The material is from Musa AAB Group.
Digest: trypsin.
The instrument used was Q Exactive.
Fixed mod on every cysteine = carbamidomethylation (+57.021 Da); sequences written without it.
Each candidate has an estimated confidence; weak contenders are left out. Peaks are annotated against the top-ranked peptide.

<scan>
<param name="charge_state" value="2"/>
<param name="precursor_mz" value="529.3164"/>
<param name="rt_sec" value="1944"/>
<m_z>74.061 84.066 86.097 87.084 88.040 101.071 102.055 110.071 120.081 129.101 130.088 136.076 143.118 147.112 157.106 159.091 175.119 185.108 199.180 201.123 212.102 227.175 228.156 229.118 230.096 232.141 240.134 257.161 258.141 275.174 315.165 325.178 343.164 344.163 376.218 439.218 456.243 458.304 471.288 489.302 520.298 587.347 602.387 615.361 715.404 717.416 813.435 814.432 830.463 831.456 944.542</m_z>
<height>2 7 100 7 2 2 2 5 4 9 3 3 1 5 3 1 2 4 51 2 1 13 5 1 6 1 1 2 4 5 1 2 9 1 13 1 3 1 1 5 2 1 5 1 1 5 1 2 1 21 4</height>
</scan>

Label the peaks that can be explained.
147.112 is y1, 275.174 is y2, 376.218 is y3, 489.302 is y4, 602.387 is y5, 717.416 is y6, 831.456 is y7, 944.542 is y8, 227.175 is b2, 456.243 is b4, 129.101 is y1-H2O, 130.088 is y1-NH3, 257.161 is y2-H2O, 258.141 is y2-NH3, 471.288 is y4-H2O, 814.432 is y7-NH3, 439.218 is b4-NH3, 199.180 is a2, 201.123 is DL-CO internal, 229.118 is DL internal, 74.061 is imm. T, 86.097 is imm. L/I, 88.040 is imm. D, 101.071 is imm. Q

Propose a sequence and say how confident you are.
LLNDLLTQK
Reliability: firm
Alternative assignments: none

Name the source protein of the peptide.
Glutamate decarboxylase (GSMUA_143830.1, A0A804IYA2, Musa acuminata), residues 223 to 231; number of other genes with the same peptide: 1.

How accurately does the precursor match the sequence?
The m/z calculates to 529.3162, so the error is +0.3 ppm.